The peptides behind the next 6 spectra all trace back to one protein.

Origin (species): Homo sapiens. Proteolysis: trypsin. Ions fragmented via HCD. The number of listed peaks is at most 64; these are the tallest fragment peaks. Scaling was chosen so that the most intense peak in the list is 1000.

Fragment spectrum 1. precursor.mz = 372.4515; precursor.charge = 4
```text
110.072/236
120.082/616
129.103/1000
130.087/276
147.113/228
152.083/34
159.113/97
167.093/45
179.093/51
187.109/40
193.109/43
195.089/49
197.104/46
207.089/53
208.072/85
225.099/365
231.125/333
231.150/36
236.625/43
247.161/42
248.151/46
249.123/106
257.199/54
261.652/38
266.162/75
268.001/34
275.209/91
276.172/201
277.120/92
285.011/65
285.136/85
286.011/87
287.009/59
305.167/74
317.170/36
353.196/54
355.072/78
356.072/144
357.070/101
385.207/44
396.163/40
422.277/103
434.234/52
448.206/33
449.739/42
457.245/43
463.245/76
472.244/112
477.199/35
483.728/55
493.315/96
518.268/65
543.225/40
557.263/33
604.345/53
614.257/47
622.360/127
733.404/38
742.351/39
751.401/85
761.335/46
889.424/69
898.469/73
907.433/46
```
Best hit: VSHKHFEEAFKK (confidence 99%)
Peak annotations:
| m/z | ion |
|---|---|
| 147.113 | y1 |
| 275.209 | y2 |
| 422.277 | y3 |
| 493.315 | y4 |
| 247.161 | y4++ |
| 622.360 | y5 |
| 751.401 | y6 |
| 898.469 | y7 |
| 449.739 | y7++ |
| 518.268 | y8++ |
| 434.234 | y10+++ |
| 463.245 | y11+++ |
| 187.109 | b2 |
| 129.103 | y1-H2O |
| 130.087 | y1-NH3 |
| 257.199 | y2-H2O |
| 604.345 | y5-H2O |
| 159.113 | a2 |
| 353.196 | int SHK |
| 477.199 | int FEEA |
| 543.225 | int HFEE |
| 110.072 | imm. H |
| 120.082 | imm. F |

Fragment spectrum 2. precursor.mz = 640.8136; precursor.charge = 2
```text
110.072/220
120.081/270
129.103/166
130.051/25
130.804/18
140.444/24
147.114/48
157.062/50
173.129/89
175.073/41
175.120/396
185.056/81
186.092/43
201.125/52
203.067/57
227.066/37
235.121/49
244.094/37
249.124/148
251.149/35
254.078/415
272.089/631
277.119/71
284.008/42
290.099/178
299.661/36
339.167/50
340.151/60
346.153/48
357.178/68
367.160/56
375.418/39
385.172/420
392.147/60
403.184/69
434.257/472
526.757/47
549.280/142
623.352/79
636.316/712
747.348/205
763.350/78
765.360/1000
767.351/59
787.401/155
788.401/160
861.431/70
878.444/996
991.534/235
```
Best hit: DSSLLESDMKR (confidence 99%)
Peak annotations:
| m/z | ion |
|---|---|
| 175.120 | y1 |
| 434.257 | y3 |
| 549.280 | y4 |
| 636.316 | y5 |
| 765.360 | y6 |
| 878.444 | y7 |
| 991.534 | y8 |
| 203.067 | b2 |
| 290.099 | b3 |
| 403.184 | b4 |
| 747.348 | y6-H2O |
| 185.056 | b2-H2O |
| 272.089 | b3-H2O |
| 385.172 | b4-H2O |
| 175.073 | a2 |
| 173.129 | int SL-CO |
| 201.125 | int SL |

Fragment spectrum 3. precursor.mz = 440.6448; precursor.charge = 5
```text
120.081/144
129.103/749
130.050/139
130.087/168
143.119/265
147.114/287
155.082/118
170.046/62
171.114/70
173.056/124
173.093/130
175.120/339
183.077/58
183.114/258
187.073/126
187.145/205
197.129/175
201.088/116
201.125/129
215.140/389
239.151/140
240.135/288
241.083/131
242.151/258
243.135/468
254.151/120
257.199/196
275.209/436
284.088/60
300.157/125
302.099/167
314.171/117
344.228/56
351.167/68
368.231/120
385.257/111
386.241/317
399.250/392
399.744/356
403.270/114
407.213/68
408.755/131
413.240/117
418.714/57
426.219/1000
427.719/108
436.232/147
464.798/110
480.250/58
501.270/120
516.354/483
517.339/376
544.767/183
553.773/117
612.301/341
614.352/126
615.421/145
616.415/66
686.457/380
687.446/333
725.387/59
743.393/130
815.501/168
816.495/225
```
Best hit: KKEDLQEVDGEIEAVLQKK (confidence 99%)
Peak annotations:
| m/z | ion |
|---|---|
| 147.114 | y1 |
| 275.209 | y2 |
| 403.270 | y3 |
| 516.354 | y4 |
| 615.421 | y5 |
| 686.457 | y6 |
| 815.501 | y7 |
| 464.798 | y8++ |
| 257.199 | b2 |
| 129.103 | b2++ |
| 386.241 | b3 |
| 501.270 | b4 |
| 614.352 | b5 |
| 436.232 | b7++ |
| 130.087 | y1-NH3 |
| 385.257 | y3-H2O |
| 399.250 | y7-H2O++ |
| 399.744 | y7-NH3++ |
| 368.231 | b3-H2O |
| 725.387 | b6-NH3 |
| 427.719 | b7-NH3++ |
| 284.088 | int DGE-H2O |
| 300.157 | int GEI |
| 302.099 | int DGE |
| 314.171 | int IEA |
| 413.240 | int IEAV |

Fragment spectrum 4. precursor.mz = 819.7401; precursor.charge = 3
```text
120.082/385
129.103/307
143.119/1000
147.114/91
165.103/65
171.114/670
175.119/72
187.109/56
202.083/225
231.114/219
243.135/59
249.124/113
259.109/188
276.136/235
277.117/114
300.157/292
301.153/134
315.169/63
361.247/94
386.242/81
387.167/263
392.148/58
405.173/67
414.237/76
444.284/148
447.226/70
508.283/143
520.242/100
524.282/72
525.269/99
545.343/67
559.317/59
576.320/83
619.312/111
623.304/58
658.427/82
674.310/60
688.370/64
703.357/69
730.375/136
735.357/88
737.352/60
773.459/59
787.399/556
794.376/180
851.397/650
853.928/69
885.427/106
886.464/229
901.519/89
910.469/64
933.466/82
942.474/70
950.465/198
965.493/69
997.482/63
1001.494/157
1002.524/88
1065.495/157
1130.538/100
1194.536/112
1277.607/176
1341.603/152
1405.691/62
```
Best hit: GLEFQISNVKFEDVGGNDM(ox)TLK (confidence 99%)
Peak annotations:
| m/z | ion |
|---|---|
| 147.114 | y1 |
| 361.247 | y3 |
| 508.283 | y4 |
| 623.304 | y5 |
| 737.352 | y6 |
| 794.376 | y7 |
| 851.397 | y8 |
| 950.465 | y9 |
| 1065.495 | y10 |
| 1194.536 | y11 |
| 1341.603 | y12 |
| 735.357 | y13++ |
| 885.427 | y16++ |
| 171.114 | b2 |
| 300.157 | b3 |
| 447.226 | b4 |
| 688.370 | b6 |
| 129.103 | y1-H2O |
| 444.284 | y4-CH4SO |
| 730.375 | y7-CH4SO |
| 787.399 | y8-CH4SO |
| 886.464 | y9-CH4SO |
| 1001.494 | y10-CH4SO |
| 1130.538 | y11-CH4SO |
| 1277.607 | y12-CH4SO |
| 703.357 | y13-CH4SO++ |
| 997.482 | y18-NH3++ |
| 143.119 | a2 |
| 202.083 | int SN |
| 243.135 | int LE |
| 276.136 | int FQ |
| 301.153 | int SNV |
| 315.169 | int ISN |
| 392.148 | int FED |
| 414.237 | int ISNV |
| 520.242 | int KFED |
| 120.082 | imm. F |

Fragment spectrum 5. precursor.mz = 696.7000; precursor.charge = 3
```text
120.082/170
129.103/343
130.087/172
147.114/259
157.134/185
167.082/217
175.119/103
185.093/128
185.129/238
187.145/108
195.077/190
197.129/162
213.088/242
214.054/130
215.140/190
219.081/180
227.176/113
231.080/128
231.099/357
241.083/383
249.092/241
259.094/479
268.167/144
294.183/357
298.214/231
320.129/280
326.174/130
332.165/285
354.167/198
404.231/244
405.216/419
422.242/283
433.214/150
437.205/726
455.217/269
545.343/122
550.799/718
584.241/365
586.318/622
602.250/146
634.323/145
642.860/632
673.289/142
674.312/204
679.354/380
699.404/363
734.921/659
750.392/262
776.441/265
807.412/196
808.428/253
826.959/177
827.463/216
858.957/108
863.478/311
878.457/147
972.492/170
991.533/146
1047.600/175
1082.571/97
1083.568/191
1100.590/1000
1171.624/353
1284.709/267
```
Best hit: EELTM(ox)AILAPVRNPDQFK (confidence 99%)
Peak annotations:
| m/z | ion |
|---|---|
| 147.114 | y1 |
| 294.183 | y2 |
| 422.242 | y3 |
| 634.323 | y5 |
| 1100.590 | y9 |
| 550.799 | y9++ |
| 1171.624 | y10 |
| 586.318 | y10++ |
| 1284.709 | y11 |
| 642.860 | y11++ |
| 699.404 | y12++ |
| 734.921 | y13++ |
| 858.957 | y15++ |
| 259.094 | b2 |
| 129.103 | y1-H2O |
| 130.087 | y1-NH3 |
| 404.231 | y3-H2O |
| 405.216 | y3-NH3 |
| 1082.571 | y9-H2O |
| 1083.568 | y9-NH3 |
| 826.959 | y15-CH4SO++ |
| 241.083 | b2-H2O |
| 354.167 | b3-H2O |
| 455.217 | b4-H2O |
| 602.250 | b5-H2O |
| 673.289 | b6-H2O |
| 231.099 | a2 |
| 157.134 | int AI-CO |
| 185.093 | int PD-CO |
| 185.129 | int AI |
| 187.145 | int LT-CO |
| 197.129 | int PV |
| 213.088 | int PD |
| 215.140 | int LT |
| 219.081 | int M(ox)A |
| 227.176 | int IL |
| 231.080 | int TM(ox)-H2O |
| 249.092 | int TM(ox) |
| 268.167 | int APV |
| 298.214 | int AIL |
| 320.129 | int TM(ox)A |
| 332.165 | int M(ox)AI |
| 433.214 | int LTM(ox)A |
| 679.354 | int PVRNPD |
| 120.082 | imm. F |
| 827.463 | y15-CH4SO++ iso1 |

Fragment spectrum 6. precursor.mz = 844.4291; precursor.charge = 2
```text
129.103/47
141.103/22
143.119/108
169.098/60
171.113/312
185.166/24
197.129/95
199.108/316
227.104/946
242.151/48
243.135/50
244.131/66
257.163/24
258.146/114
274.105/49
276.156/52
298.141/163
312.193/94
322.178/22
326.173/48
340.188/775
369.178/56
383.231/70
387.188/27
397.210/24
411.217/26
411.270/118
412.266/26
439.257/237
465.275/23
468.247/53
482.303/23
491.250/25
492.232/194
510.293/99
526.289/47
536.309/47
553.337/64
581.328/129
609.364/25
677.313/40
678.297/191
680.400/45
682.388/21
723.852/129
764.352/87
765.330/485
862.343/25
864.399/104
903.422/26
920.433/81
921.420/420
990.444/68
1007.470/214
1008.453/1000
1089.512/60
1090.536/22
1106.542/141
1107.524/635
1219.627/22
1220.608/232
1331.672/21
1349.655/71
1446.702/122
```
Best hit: VAAPEIVSGVSGESEQ(deam)K (confidence 99%)
Peak annotations:
| m/z | ion |
|---|---|
| 276.156 | y2 |
| 492.232 | y4 |
| 678.297 | y6 |
| 765.330 | y7 |
| 864.399 | y8 |
| 921.420 | y9 |
| 1008.453 | y10 |
| 1107.524 | y11 |
| 1220.608 | y12 |
| 1349.655 | y13 |
| 1446.702 | y14 |
| 723.852 | y14++ |
| 171.113 | b2 |
| 242.151 | b3 |
| 468.247 | b5 |
| 581.328 | b6 |
| 680.400 | b7 |
| 129.103 | y1-H2O |
| 258.146 | y2-H2O |
| 387.188 | y3-H2O |
| 990.444 | y10-H2O |
| 1089.512 | y11-H2O |
| 143.119 | a2 |
| 553.337 | a6 |
| 141.103 | int AP-CO |
| 169.098 | int AP |
| 199.108 | int PE-CO |
| 227.104 | int PE |
| 243.135 | int EI |
| 244.131 | int VSG |
| 274.105 | int SGE |
| 298.141 | int APE |
| 322.178 | int PEI-H2O |
| 340.188 | int PEI |
| 369.178 | int AAPE |
| 439.257 | int PEIV |
| 526.289 | int PEIVS |

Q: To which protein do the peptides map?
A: Nuclear valosin-containing protein-like (NVL, O15381).

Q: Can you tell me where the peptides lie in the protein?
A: DSSLLESDMKR (209-219), KKEDLQEVDGEIEAVLQKK (231-249), GLEFQISNVKFEDVGGNDMTLK (254-275), VAAPEIVSGVSGESEQK (329-345), EELTMAILAPVRNPDQFK (591-608), VSHKHFEEAFKK (823-834).

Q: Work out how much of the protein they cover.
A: 12% of the sequence (99 out of 856 residues).